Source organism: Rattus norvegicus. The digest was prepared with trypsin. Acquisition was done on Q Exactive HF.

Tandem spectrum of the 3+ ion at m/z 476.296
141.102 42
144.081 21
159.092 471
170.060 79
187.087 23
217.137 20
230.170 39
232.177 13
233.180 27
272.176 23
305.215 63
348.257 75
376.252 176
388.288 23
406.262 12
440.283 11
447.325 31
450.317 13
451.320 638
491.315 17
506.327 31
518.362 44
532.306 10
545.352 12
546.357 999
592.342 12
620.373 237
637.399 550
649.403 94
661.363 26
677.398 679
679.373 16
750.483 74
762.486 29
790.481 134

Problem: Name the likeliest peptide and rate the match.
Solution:
#1 [+304.2071]-AVAMLWK[+304.2071], very high

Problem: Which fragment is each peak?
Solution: 159.092 = imm(W); 305.215 = intact tag; 348.257 = a1+; 376.252 = b1+; 447.325 = a2+; 451.320 = y1+; 518.362 = a3+; 546.357 = b3+; 620.373 = y2-NH3+; 637.399 = y2+; 649.403 = a4+; 677.398 = b4+; 750.483 = y3+; 762.486 = a5+; 790.481 = b5+

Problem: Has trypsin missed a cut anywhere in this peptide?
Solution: No, none.

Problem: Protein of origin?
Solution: Succinate dehydrogenase [ubiquinone] cytochrome b small subunit, mitochondrial (Sdhd, Q6PCT8), residues 152 to 158 (shared; other genes: 1).

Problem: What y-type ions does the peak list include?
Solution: y1, y2 and y3.

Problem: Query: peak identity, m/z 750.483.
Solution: At m/z 750.483 the ion is y3+, which denotes the last 3 residues (LWK), charge 1+.